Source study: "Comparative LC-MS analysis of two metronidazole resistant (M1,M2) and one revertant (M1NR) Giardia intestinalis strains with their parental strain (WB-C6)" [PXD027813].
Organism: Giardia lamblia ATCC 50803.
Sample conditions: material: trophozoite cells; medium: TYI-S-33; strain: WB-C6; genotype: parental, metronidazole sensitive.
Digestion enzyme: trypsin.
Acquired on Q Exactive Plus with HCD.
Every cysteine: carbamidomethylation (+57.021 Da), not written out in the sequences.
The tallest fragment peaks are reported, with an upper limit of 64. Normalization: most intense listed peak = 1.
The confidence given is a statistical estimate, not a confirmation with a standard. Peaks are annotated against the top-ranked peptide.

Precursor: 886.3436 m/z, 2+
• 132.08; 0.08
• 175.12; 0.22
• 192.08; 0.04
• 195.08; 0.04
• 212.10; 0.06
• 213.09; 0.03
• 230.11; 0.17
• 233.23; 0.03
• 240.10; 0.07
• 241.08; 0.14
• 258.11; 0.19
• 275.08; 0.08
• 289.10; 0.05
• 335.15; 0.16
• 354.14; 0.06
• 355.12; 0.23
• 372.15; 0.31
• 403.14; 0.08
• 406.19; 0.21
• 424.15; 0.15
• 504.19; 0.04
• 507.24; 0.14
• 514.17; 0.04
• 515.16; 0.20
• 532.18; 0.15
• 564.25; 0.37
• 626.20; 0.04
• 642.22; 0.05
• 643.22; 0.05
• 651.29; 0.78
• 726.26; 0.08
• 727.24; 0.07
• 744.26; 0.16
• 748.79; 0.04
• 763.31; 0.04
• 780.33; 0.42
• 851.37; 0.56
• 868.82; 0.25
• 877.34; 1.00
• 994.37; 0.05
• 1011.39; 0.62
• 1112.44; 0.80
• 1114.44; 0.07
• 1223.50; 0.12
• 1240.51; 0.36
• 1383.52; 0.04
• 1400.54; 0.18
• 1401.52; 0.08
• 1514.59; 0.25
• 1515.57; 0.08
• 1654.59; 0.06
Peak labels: y1 +R (175.12), y2 +C (335.15), y3 +A (406.19), y4 +T (507.24), y5 +G (564.25), y6 +S (651.29), y7 +E (780.33), y8 +A (851.37), y9 +C (1011.39), y10 +T (1112.44), y11 +Q (1240.51), y12 +C (1400.54), y13 +N (1514.59), b2 +QE (258.11), b3 +N (372.15), b4 +C (532.18), y7-NH3 (763.31), y9-NH3 (994.37), y12-NH3 (1383.52), y13-H2O++ (748.79), b2-H2O (240.10), b2-NH3 (241.08), b3-H2O (354.14), b3-NH3 (355.12), b4-H2O (514.17), b4-NH3 (515.16), b6-NH3 (744.26), a2 (230.11), a4 (504.19), precursor-H2O++ (877.34), NC internal (275.08), CQ internal (289.10), NCQ internal (403.14)
First choice: QENCQTCAESGTACR
Assignment confidence: near certain, 99%
Explained intensity: 86% | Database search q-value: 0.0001 | Protein's organism: Giardia intestinalis | Order taken from the database: Q1-E2